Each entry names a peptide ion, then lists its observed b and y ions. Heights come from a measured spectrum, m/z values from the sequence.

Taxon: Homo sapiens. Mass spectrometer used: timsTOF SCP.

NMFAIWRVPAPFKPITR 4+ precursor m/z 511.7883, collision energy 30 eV
243.655 28 [y4(2+)]
276.167 41 [y2]
307.703 8 [y5(2+)]
381.237 24 [y6(2+)]
389.251 34 [y3]
393.159 28 [b3]
429.763 48 [y7(2+)]
486.303 100 [y4]
614.398 46 [y5]
734.433 40 [y12(2+)]
761.467 52 [y6]
826.493 28 [y14(2+)]
858.520 18 [y7]
929.557 31 [y8]

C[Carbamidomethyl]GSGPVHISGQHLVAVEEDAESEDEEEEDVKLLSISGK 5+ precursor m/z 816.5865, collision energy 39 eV
204.134 100 [y2]
218.059 46 [b2]
291.166 78 [y3]
305.091 48 [b3]
348.150 74 [b7(2+)]
362.113 8 [b4]
404.250 36 [y4]
448.208 70 [b9(2+)]
472.811 53 [y9(2+)]
491.282 92 [y5]
530.324 38 [y10(2+)]
540.748 70 [b11(2+)]
558.234 29 [b6]
604.366 59 [y6]
609.278 53 [b12(2+)]
659.367 56 [y12(2+)]
665.820 71 [b13(2+)]
695.293 46 [b7]
715.354 47 [b14(2+)]
717.451 33 [y7]
723.888 67 [y13(2+)]
750.872 47 [b15(2+)]
788.409 46 [y14(2+)]
800.407 51 [b16(2+)]
808.377 17 [b8]
845.545 33 [y8]
845.923 47 [y15(2+)]
864.928 71 [b17(2+)]
910.444 39 [y16(2+)]
929.449 46 [b18(2+)]
953.960 48 [y17(2+)]
986.963 47 [b19(2+)]
1022.481 69 [b20(2+)]
1080.489 53 [b11]
1111.513 49 [y20(2+)]
1130.519 8 [b22(2+)]

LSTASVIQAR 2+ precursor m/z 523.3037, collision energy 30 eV
246.156 16 [y2]
373.208 20 [b4]
374.215 25 [y3]
487.299 100 [y4]
559.309 22 [b6]
586.367 26 [y5]
673.399 95 [y6]
744.436 64 [y7]
845.484 40 [y8]
932.516 13 [y9]

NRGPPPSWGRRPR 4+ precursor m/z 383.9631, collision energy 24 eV
271.151 48 [b2]
272.172 20 [y2]
292.691 14 [y4(2+)]
321.201 56 [y5(2+)]
328.173 100 [b3]
414.241 23 [y6(2+)]
425.226 26 [b4]
428.273 22 [y3]
457.757 44 [y7(2+)]
506.283 75 [y8(2+)]
554.810 35 [y9(2+)]
631.847 28 [y11(2+)]
641.395 24 [y5]
706.363 5 [b7]

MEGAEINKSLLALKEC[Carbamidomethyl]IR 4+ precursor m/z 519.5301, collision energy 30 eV
261.090 25 [b2]
288.203 24 [y2]
353.189 61 [y5(2+)]
445.250 100 [y7(2+)]
448.234 60 [y3]
501.792 41 [y8(2+)]
518.192 75 [b5]
558.334 37 [y9(2+)]
577.276 68 [y4]
601.850 52 [y10(2+)]
665.897 54 [y11(2+)]
685.871 8 [b13(2+)]
705.371 66 [y5]
818.455 48 [y6]
889.492 55 [y7]
1002.576 56 [y8]

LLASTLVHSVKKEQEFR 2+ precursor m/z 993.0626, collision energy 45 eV
298.213 100 [b3]
322.187 79 [y2]
486.292 66 [b5]
579.289 65 [y4]
698.445 49 [b7]
708.331 51 [y5]
836.426 24 [y6]
922.536 49 [b9]
964.521 60 [y7]
1063.589 16 [y8]

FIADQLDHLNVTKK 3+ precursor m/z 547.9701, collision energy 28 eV
261.160 37 [b2]
275.208 75 [y2]
376.255 56 [y3]
420.259 62 [y7(2+)]
447.224 36 [b4]
477.772 37 [y8(2+)]
584.293 66 [b10(2+)]
589.367 69 [y5]
598.343 7 [y10(2+)]
655.857 50 [y11(2+)]
691.375 100 [y12(2+)]
747.917 60 [y13(2+)]
839.510 32 [y7]
954.537 18 [y8]

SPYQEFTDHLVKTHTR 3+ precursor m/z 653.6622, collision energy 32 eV
207.116 100 [y3(2+)]
413.226 39 [y3]
476.214 31 [b4]
496.293 53 [y8(2+)]
514.273 11 [y4]
604.331 34 [y10(2+)]
605.257 17 [b5]
642.368 56 [y5]
659.309 30 [b11(2+)]
741.437 81 [y6]
742.386 48 [y12(2+)]
806.416 53 [y13(2+)]
842.410 6 [b14(2+)]
854.521 19 [y7]
887.947 12 [y14(2+)]
968.400 5 [b8]

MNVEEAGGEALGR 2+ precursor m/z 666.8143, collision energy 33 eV
232.140 9 [y2]
246.091 69 [b2]
345.159 44 [b3]
345.224 17 [y3]
416.262 7 [y4]
474.202 35 [b4]
545.304 7 [y5]
602.326 11 [y6]
603.244 22 [b5]
659.347 28 [y7]
674.281 13 [b6]
730.384 100 [y8]
731.303 5 [b7]
788.324 2 [b8]
859.427 65 [y9]
917.367 4 [b9]
988.404 6 [b10]
988.469 67 [y10]
1087.538 4 [y11]
1101.488 1 [b11]
1201.581 2 [y12]

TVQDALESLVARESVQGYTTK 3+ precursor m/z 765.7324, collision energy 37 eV
201.123 58 [b2]
248.160 83 [y2]
329.182 78 [b3]
349.179 65 [y6(2+)]
349.208 70 [y3]
444.209 35 [b4]
512.271 61 [y4]
515.246 40 [b5]
569.293 10 [y5]
584.801 42 [y10(2+)]
620.320 57 [y11(2+)]
628.330 19 [b6]
669.854 42 [y12(2+)]
697.352 66 [y6]
726.396 33 [y13(2+)]
769.912 100 [y14(2+)]
796.420 76 [y7]
834.434 68 [y15(2+)]
844.405 44 [b8]
883.452 18 [y8]
890.976 66 [y16(2+)]
892.463 70 [b17(2+)]
926.494 43 [y17(2+)]
984.008 43 [y18(2+)]
1048.037 34 [y19(2+)]

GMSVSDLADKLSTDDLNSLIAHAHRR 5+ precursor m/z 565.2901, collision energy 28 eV
276.101 22 [b3]
338.691 34 [y5(2+)]
374.210 25 [y6(2+)]
375.170 35 [b4]
430.752 92 [y7(2+)]
468.279 17 [y3]
487.294 54 [y8(2+)]
502.740 15 [b10(2+)]
530.810 24 [y9(2+)]
539.316 19 [y4]
559.282 22 [b11(2+)]
577.229 17 [b6]
587.831 100 [y10(2+)]
644.373 4 [y11(2+)]
676.375 32 [y5]
690.313 13 [b7]
701.887 36 [y12(2+)]
747.412 21 [y6]
759.400 17 [y13(2+)]
768.348 25 [b15(2+)]
809.924 30 [y14(2+)]
853.440 14 [y15(2+)]
860.496 29 [y7]
876.377 11 [b9]
909.982 24 [y16(2+)]
973.580 18 [y8]
974.030 21 [y17(2+)]
1031.543 32 [y18(2+)]
1067.062 27 [y19(2+)]

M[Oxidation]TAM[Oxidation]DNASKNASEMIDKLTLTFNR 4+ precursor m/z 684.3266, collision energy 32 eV
249.090 61 [b2]
436.230 59 [y3]
467.163 41 [b4]
496.798 92 [y8(2+)]
537.278 54 [y4]
548.724 41 [b10(2+)]
554.311 68 [y9(2+)]
584.242 70 [b11(2+)]
610.854 100 [y10(2+)]
650.362 24 [y5]
696.233 49 [b6]
751.410 83 [y6]
767.270 26 [b7]
784.411 51 [y13(2+)]
814.342 77 [b15(2+)]
819.930 51 [y14(2+)]
854.302 37 [b8]
864.494 59 [y7]
876.951 61 [y15(2+)]
984.515 10 [y17(2+)]
992.589 43 [y8]
1107.616 24 [y9]